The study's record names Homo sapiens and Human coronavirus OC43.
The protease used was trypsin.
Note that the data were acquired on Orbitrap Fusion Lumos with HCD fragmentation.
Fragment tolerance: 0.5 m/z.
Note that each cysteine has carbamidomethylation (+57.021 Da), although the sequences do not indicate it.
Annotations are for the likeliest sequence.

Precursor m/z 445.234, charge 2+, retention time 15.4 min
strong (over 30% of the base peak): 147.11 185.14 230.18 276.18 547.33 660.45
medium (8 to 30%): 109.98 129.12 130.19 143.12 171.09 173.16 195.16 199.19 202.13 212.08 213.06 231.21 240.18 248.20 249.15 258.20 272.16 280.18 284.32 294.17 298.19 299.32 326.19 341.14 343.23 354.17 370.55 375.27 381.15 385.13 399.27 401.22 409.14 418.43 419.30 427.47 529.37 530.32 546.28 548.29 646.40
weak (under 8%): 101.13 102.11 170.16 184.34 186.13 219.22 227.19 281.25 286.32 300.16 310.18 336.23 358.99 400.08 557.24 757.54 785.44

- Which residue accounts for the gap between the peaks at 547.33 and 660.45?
  Here the gap is 113.12, a match for leucine or isoleucine (L/I) with its residue mass of 113.08.

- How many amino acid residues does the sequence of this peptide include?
  A total of 8 residues.

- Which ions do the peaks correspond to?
  y1 (147.11), y2 (276.18), y3 (375.27), y5 (547.33), y6 (660.45), b2 (230.18), b3 (343.23), y1-H2O (129.12), y2-H2O (258.20), y5-H2O (529.37), y7-NH3 (757.54), b2-H2O (212.08), b3-NH3 (326.19), a2 (202.13), y5 iso1 (548.29)

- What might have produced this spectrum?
  DNLTAVEK
Posterior probability: 98%
Next best: nothing close

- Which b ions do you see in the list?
  b2 and b3.

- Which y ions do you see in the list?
  y1, y2, y3, y5 and y6.

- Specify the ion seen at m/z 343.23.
  m/z 343.23 is identified as b3, representing the first 3 residues (DNL), charge 1+.